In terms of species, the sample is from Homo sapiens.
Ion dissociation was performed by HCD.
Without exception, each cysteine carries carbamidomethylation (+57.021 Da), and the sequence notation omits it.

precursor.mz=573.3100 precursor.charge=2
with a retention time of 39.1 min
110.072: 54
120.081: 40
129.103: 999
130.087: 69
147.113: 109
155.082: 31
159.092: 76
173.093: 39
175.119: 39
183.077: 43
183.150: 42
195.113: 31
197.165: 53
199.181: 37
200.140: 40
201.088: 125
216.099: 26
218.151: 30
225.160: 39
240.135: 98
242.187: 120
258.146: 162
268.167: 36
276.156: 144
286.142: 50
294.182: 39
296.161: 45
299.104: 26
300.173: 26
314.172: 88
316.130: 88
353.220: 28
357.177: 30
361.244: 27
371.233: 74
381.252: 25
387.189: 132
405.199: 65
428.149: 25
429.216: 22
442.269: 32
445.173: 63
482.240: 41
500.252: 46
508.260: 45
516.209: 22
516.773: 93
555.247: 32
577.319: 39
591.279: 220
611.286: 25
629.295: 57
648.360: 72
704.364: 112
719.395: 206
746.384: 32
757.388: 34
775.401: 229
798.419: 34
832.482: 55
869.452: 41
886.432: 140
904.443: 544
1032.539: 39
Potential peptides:
  LKEAIWEEK | 0.90
Mods: none | Calculated monoisotopic mass: 1144.6128 Da | From protein: Adenylyltransferase and sulfurtransferase MOCS3 (MOCS3, O95396) | Position in protein: 389-397 | Residues whose order the peaks leave open: none
Marked peaks: y(1)-H2O (129.10), y(7) (904.44), y(6) (775.40), y(4) (591.28), y(2)-H2O (258.15), y(2) (276.16), y(7)-H2O (886.43), y(3)-H2O (387.19), int(EA) (201.09), b(2) (242.19), y(5) (704.36), y(1) (147.11), y(8)++ (516.77), int(WE) (316.13), int(EAI) (314.17), imm(W) (159.09), b(3) (371.23), y(1)-NH3 (130.09), y(3) (405.20), int(WEE) (445.17), int(EAIW) (500.25), y(8)-NH3++ (508.26), int(EAI-H2O) (296.16), int(EA-H2O) (183.08), int(EA-CO) (173.09), y(8) (1032.54), b(2)-NH3 (225.16), y(6)-H2O (757.39), b(4) (442.27), b(3)-H2O (353.22), int(IW) (300.17), int(IWE) (429.22)